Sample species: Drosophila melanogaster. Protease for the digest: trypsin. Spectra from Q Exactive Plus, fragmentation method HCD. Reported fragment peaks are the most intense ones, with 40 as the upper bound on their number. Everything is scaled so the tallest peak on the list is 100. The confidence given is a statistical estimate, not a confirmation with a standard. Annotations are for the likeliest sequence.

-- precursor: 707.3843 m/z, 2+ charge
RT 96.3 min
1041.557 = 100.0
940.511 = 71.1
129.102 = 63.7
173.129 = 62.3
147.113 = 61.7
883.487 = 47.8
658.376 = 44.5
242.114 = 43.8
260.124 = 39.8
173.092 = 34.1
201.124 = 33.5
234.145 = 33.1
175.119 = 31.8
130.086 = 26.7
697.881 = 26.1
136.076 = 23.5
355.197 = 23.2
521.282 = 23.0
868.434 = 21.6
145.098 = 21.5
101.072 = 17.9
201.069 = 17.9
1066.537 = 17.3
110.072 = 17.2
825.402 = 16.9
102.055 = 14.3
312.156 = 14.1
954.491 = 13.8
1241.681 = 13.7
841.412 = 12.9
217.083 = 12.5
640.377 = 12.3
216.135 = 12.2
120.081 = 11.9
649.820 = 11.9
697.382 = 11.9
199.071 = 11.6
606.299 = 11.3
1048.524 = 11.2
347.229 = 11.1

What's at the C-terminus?
That is lysine (K).

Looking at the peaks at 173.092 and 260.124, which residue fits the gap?
They sit 87.032 apart, and that matches serine (S) (residue mass 87.032).

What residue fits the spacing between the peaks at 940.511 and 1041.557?
With a residue mass of 101.048, threonine (T) matches the gap of 101.046.

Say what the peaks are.
147.11 → y1
347.23 → y3
658.38 → y6
883.49 → y8
940.51 → y9
1041.56 → y10
521.28 → y10^2+
1241.68 → y12
173.09 → b2
260.12 → b3
129.10 → y1-18
130.09 → y1-17
242.11 → b3-18
355.20 → b4-18
145.10 → a2
173.13 → internal SI-28
201.12 → internal SI
312.16 → internal PVD
101.07 → immonium Q

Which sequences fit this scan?
TASITGPQPVDSIK 0.99